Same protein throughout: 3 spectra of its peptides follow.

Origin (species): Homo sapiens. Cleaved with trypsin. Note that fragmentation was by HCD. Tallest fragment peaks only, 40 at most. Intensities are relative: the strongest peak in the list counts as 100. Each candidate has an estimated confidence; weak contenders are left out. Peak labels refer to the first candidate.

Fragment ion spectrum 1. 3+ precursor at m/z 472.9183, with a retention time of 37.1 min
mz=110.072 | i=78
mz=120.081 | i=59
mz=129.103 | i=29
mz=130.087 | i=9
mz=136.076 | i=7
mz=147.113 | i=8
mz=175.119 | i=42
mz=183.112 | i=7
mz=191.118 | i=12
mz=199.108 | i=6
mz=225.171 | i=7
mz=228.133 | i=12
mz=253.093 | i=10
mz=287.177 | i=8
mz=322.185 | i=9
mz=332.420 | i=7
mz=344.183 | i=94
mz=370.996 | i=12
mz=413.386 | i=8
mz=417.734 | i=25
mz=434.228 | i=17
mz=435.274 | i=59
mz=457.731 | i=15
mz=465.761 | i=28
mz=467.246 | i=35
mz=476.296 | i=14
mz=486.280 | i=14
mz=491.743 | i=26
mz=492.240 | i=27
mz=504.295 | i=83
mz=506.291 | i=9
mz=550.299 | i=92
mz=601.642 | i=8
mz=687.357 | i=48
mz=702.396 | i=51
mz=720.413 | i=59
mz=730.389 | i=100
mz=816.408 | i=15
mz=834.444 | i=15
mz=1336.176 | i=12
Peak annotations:
m/z 175.119: y1
m/z 322.185: y2
m/z 435.274: y3
m/z 550.299: y4
m/z 687.357: y5
m/z 344.183: y5++
m/z 816.408: y6
m/z 504.295: b4
m/z 730.389: b6
m/z 434.228: b7++
m/z 491.743: b8++
m/z 492.240: y8-NH3++
m/z 486.280: b4-H2O
m/z 476.296: a4
m/z 702.396: a6
m/z 467.246: parent-NH3+++
m/z 253.093: internal HD
m/z 110.072: imm. H
m/z 120.081: imm. F
Rank 1: RIFSPEHDIFR
ID confidence: 99%
Could also be: none found

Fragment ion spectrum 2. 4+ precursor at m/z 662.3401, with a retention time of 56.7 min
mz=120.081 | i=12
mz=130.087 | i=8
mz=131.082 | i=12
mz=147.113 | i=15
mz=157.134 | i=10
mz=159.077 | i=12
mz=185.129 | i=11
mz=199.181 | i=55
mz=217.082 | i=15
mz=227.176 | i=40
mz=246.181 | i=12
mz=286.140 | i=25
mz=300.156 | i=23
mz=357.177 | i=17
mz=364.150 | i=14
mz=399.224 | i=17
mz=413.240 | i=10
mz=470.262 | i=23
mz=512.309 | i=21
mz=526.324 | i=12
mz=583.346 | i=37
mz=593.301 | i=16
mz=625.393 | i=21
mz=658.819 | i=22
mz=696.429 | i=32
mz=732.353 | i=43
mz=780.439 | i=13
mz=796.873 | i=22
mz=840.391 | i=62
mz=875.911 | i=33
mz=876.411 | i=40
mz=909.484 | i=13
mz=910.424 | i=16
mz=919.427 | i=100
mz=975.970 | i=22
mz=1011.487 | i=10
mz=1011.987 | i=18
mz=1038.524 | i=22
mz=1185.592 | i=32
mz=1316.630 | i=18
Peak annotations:
m/z 147.113: y1
m/z 246.181: y2
m/z 780.439: y6
m/z 909.484: y7
m/z 1038.524: y8
m/z 1185.592: y9
m/z 593.301: y9++
m/z 1316.630: y10
m/z 658.819: y10++
m/z 732.353: y11++
m/z 796.873: y12++
m/z 840.391: y13++
m/z 875.911: y14++
m/z 919.427: y15++
m/z 975.970: y16++
m/z 1011.487: y17++
m/z 227.176: b2
m/z 526.324: b5
m/z 625.393: b6
m/z 696.429: b7
m/z 130.087: y1-NH3
m/z 910.424: y15-H2O++
m/z 199.181: a2
m/z 131.082: internal SA-CO
m/z 157.134: internal IA-CO
m/z 159.077: internal SA
m/z 185.129: internal IA
m/z 217.082: internal SE
m/z 286.140: internal ADV
m/z 300.156: internal IAD
m/z 357.177: internal ADVA
m/z 364.150: internal SEF
m/z 399.224: internal IADV
m/z 413.240: internal LIAD
m/z 120.081: imm. F
m/z 876.411: y14++ isotope
m/z 1011.987: y17++ isotope
Rank 1: LLIADVAISASEFMFEETRNYVK
ID confidence: 99%
Could also be: none found

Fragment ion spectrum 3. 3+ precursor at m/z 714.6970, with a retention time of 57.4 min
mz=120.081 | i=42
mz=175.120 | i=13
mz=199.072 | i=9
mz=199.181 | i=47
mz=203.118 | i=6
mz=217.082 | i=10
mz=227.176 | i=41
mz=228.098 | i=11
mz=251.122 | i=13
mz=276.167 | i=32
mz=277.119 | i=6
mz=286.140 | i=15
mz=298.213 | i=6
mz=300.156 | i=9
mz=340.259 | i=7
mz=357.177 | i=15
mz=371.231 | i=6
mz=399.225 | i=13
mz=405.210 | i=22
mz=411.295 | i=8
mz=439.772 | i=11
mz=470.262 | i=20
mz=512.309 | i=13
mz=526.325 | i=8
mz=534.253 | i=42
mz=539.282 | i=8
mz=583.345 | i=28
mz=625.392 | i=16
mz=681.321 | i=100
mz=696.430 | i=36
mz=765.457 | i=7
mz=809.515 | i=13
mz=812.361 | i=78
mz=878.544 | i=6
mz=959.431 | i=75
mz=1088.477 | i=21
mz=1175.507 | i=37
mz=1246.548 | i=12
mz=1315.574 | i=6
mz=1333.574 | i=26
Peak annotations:
m/z 175.120: y1
m/z 276.167: y2
m/z 405.210: y3
m/z 534.253: y4
m/z 681.321: y5
m/z 812.361: y6
m/z 959.431: y7
m/z 1088.477: y8
m/z 1175.507: y9
m/z 1246.548: y10
m/z 1333.574: y11
m/z 227.176: b2
m/z 340.259: b3
m/z 411.295: b4
m/z 526.325: b5
m/z 625.392: b6
m/z 696.430: b7
m/z 809.515: b8
m/z 1315.574: y11-H2O
m/z 878.544: b9-H2O
m/z 199.181: a2
m/z 199.072: internal SE-H2O
m/z 217.082: internal SE
m/z 277.119: internal EF
m/z 286.140: internal ADV
m/z 298.213: internal LIA
m/z 300.156: internal IAD
m/z 357.177: internal ADVA
m/z 371.231: internal VAIS
m/z 399.225: internal IADV
m/z 120.081: imm. F
Rank 1: LLIADVAISASEFMFEETR
ID confidence: 99%
Could also be: none found

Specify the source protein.
Long-chain specific acyl-CoA dehydrogenase, mitochondrial (ACADL, P28330).

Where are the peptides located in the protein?
RIFSPEHDIFR (51-61), LLIADVAISASEFMFEETR (293-311), LLIADVAISASEFMFEETRNYVK (293-315).

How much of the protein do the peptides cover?
Of 430 residues, they cover 34 (8%).